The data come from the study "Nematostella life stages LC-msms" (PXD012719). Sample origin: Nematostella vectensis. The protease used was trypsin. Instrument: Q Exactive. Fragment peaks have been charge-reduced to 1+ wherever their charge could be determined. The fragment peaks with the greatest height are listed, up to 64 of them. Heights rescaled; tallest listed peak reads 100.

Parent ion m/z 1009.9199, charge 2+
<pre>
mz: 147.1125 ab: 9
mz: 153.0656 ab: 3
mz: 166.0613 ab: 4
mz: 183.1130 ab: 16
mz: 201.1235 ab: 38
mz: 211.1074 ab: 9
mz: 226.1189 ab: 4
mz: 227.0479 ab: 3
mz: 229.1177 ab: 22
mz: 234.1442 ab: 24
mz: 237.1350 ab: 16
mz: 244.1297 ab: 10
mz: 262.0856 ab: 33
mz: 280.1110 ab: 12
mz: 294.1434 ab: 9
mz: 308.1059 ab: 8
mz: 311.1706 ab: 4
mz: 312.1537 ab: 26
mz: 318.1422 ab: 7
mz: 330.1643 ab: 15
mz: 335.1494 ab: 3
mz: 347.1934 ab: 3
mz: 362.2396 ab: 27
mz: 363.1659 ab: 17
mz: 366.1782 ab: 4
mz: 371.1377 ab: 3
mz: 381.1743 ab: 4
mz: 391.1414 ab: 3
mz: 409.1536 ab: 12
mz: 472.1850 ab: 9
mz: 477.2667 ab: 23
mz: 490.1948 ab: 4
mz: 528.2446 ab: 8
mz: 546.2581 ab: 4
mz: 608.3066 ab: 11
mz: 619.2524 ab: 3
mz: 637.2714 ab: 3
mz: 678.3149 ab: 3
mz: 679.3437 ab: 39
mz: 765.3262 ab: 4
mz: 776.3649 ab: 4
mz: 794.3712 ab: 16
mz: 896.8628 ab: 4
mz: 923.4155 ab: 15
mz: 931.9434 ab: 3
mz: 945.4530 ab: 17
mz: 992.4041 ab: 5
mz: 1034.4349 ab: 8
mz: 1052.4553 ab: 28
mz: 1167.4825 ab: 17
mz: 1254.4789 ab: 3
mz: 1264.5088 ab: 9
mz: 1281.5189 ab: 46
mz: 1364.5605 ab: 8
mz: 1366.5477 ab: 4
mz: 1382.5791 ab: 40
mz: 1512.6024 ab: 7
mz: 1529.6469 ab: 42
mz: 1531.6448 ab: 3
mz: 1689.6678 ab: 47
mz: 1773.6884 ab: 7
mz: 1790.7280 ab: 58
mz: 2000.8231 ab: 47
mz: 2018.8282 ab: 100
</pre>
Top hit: EVTC[+57.0215]FTNDEEDAMDKSK (prob. 0.99)
Mods: carbamidomethylation on C4 | Molecular formula: C81H127N21O35S2 | Monoisotopic mass: 2017.8245 Da | Share of listed intensity explained: 82% | Bond coverage: 15 of 16 | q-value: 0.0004 | Protein's organism: Nematostella vectensis | Stretches of unproven order: E1-V2
Identified fragments:
y1	147.1125
y2	234.1442
y3	362.2396
y4	477.2667
y5	608.3066
y6	679.3437
y7	794.3712
y8	923.4155
y9	1052.4553
y10	1167.4825
y11	1281.5189
y12	1382.5791
y13	1529.6469
y13 2+	765.3262
y14	1689.6678
y15	1790.7280
b2	229.1177
b3	330.1643
b4	490.1948
b5	637.2714
y7-H2O	776.3649
y9-H2O	1034.4349
y11-NH3	1264.5088
y12-H2O	1364.5605
y13-NH3	1512.6024
y15-NH3	1773.6884
b2-H2O	211.1074
b3-H2O	312.1537
b4-H2O	472.1850
b5-H2O	619.2524
a2	201.1235
p	2018.8282
int DK	244.1297
int TC[+57.0215]	262.0856
int C[+57.0215]F-CO	280.1110
int C[+57.0215]F	308.1059
int FTN	363.1659
int TC[+57.0215]F-H2O	391.1414
int TC[+57.0215]F	409.1536